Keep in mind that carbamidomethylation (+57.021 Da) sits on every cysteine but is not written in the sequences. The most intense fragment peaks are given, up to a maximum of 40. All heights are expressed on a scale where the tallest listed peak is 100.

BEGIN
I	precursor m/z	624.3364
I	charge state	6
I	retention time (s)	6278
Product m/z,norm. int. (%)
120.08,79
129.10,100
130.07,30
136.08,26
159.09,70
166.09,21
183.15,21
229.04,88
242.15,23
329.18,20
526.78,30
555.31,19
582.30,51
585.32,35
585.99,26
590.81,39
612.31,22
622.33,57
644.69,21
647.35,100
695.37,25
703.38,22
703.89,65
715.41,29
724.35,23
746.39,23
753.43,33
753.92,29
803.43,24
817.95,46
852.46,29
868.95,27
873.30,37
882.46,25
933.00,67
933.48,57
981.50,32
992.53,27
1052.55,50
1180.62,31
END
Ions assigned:
y6	715.41
y7	852.46
y8	981.50
y9	1052.55
y9^2+	526.78
y10	1180.62
y10^2+	590.81
y11^2+	647.35
y12^2+	703.89
y13^2+	753.43
y14^2+	817.95
y15^2+	882.46
b3	329.18
b16^2+	868.95
b17^2+	933.00
b17^3+	622.33
y10-17^2+	582.30
y12-17^2+	695.37
b14-17^2+	803.43
int. QL	242.15
Plausible peptides:
1. KAEPDVKKLEDQLQGGQLEEVILQAEHELNLAR, 0.90
Chemical formula: C162H270N46O55 | Explained intensity: 51% | Bond coverage: 13 of 32 | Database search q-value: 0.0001 | Source protein: NADH dehydrogenase [ubiquinone] 1 alpha subcomplex subunit 5 (NDUFA5, Q16718) | Location: 60-92 | Protein's organism: Homo sapiens | Measured neutral mass: 3739.975 Da | Order not shown by the fragments: K1-E3, P4-G16, E28-R33

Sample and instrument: The analysed material came from Homo sapiens. The sample: material: frontal cortex; clinical group: Alzheimer's disease. Enzymatic digestion was performed using Lys-N. Note that the data were acquired on Orbitrap Eclipse with HCD fragmentation.